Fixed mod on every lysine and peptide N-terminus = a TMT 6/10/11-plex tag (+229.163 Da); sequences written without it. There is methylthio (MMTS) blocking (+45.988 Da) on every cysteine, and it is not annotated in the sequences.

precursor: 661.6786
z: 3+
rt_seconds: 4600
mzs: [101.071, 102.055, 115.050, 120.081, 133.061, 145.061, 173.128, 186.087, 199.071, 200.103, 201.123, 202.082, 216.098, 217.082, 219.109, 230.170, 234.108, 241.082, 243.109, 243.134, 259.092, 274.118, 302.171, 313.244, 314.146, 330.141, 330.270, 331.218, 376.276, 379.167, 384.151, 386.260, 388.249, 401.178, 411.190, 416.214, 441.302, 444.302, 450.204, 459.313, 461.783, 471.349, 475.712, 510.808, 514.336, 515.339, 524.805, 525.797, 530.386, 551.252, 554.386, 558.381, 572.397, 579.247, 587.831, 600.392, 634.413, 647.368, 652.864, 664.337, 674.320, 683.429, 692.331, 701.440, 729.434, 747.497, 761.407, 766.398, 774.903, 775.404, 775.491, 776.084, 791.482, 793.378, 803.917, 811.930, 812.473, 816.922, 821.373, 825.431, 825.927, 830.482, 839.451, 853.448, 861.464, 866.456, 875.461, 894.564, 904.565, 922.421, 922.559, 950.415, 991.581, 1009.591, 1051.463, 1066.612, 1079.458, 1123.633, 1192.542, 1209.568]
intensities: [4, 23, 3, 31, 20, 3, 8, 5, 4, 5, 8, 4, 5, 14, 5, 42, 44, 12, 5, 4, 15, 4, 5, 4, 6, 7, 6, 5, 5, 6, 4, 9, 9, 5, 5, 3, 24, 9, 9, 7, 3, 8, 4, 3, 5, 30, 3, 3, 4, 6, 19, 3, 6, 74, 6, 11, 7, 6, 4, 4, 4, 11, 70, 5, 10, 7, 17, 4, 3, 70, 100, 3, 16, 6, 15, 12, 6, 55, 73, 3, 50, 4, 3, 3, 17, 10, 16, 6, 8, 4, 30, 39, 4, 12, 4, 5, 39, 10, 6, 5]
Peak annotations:
b3 579.247
b5 821.373
b9(2+) 775.404
b4 692.331
b10-H2O(2+) 816.922
b10(2+) 825.927
y2 234.108
tag ion 230.170
b7 1079.458
b6 950.415
int(KT-H2O) 441.302
imm. E 102.055
y1 133.061
int(LKT-H2O) 554.386
y5 791.482
b11(2+) 875.461
int(EE) 259.092
y2-NH3 217.082
int(EE-H2O) 241.082
int(ELK) 600.392
int(EELK) 729.434
b11-H2O(2+) 866.456
b2 450.204
int(TV-CO) 173.128
int(LK) 471.349
y6 904.565
int(TV) 201.123
int(KT) 459.313
a5 793.378
b8 1192.542
int(LKT) 572.397
a3 551.252
b1 379.167
y2-H2O 216.098
int(TVT) 302.171
int(ELKT) 701.440
a7 1051.463
b9-H2O(2+) 766.398
int(EL) 243.134
a4 664.337
a6 922.421
b4-H2O 674.320
y1-H2O 115.050
y4-H2O 416.214
int(KTV) 558.381
Peptide candidates:
#1 CAELEEELKTVTN (99%)
Calculated monoisotopic mass: 1982.0106 Da
Precursor mass error: +1.7 ppm
Measured neutral mass: 1982.014 Da

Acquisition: Biological source: Mus musculus. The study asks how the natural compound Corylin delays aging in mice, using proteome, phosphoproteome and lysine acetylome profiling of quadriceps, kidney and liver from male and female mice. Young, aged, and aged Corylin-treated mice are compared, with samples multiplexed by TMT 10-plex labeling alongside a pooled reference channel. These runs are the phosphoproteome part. Sample details: strain: C57BL/6J; material: quadriceps muscle; extract: TiO2 phosphopeptide enrichment (acetyl-lysine flow-through); sex: male; mixed groups: young, aged, aged + Corylin, pooled reference. Proteins were subjected to digestion with trypsin. For these measurements the instrument was Orbitrap Fusion Lumos.